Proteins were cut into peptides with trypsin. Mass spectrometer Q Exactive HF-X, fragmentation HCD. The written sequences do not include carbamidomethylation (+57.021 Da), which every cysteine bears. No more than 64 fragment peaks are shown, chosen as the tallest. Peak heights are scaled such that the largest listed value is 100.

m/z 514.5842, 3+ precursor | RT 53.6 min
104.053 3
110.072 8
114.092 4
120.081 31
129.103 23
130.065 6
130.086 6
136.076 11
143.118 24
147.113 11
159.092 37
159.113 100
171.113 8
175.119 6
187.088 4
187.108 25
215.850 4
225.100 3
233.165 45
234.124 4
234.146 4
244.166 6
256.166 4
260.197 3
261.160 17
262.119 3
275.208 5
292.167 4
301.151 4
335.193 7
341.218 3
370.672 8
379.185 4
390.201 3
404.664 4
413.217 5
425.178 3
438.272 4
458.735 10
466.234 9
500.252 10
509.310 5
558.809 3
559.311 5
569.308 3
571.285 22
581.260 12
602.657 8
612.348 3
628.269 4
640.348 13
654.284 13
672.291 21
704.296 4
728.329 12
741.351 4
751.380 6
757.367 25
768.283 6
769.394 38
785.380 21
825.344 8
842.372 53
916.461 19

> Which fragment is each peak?
- y1 +K, 147.113
- y3 +HE, 413.217
- y4 +S, 500.252
- y5 +A, 571.285
- y6 +W, 757.367
- y6^2+, 379.185
- b6, 672.291
- b7 +L, 785.380
- y1-H2O, 129.103
- y1-NH3, 130.086
- y2-NH3^2+, 130.065
- y6-NH3^2+, 370.672
- b6-H2O, 654.284
- int. ASHE, 425.178
- imm(H), 110.072
- imm(W), 159.092

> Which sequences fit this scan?
[+42.0106]-ADRDATLWASHEK
Estimated confidence: confident, 99%
Another precursor seems to contribute: LFEMAYKK, charge 2, m/z 515.28; its peaks: b2 261.160, y2 275.208, b3 390.201, y3 438.272, y4 509.310, y5 640.348, y6 769.394, y7 916.461